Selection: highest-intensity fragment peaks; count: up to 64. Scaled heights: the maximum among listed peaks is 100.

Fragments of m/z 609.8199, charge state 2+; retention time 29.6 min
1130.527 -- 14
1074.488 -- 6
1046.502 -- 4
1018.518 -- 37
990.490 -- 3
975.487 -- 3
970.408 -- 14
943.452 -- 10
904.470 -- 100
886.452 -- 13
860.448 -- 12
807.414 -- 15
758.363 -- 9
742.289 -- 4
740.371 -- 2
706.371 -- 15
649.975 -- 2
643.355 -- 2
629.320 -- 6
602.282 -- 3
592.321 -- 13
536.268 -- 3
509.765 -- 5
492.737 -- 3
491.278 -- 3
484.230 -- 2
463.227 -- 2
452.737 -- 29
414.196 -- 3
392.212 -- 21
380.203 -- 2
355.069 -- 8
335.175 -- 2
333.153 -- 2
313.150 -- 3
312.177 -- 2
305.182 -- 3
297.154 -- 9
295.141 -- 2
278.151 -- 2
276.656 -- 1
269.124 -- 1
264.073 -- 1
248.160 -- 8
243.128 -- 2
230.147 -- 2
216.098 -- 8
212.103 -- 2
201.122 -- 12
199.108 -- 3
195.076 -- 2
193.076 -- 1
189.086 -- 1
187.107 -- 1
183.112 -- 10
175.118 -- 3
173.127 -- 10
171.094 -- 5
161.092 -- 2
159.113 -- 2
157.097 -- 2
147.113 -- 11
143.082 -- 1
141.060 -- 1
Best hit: VTNPTNTVSGTK (confidence 0.99)
Mods: none
Molecular formula: C50H87N15O20
Calculated mass: 1217.6252 Da
Intensity explained: 70%
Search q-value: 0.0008
Peptide ends: one end was not made by the enzyme
Order not shown by the fragments: V1-T2
Peak labels: y9 (904.470), y10 (1018.518), y9++ (452.737), y4 (392.212), y8 (807.414), y7 (706.371), y9-H2O (886.452), y6 (592.321), b2 (201.122), y1 (147.113), a2 (173.127), b2-H2O (183.112), b3-H2O (297.154), y2 (248.160), int(TN) (216.098), y10++ (509.765), y5 (491.278), int(PT) (199.108), y3 (305.182), int(TNPT) (414.196), int(TNP) (313.150), int(TNP-H2O) (295.141), int(VS-CO) (159.113), int(NP) (212.103), y2-H2O (230.147), int(VS) (187.107)

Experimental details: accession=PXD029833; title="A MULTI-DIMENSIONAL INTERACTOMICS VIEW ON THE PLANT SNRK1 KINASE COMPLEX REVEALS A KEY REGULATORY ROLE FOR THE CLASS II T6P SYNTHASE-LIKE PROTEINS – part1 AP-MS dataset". The sample analysed here came from Arabidopsis thaliana. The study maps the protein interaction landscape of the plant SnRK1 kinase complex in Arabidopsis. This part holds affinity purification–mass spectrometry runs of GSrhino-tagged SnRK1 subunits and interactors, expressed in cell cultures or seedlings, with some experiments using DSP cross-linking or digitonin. Cleaved with trypsin.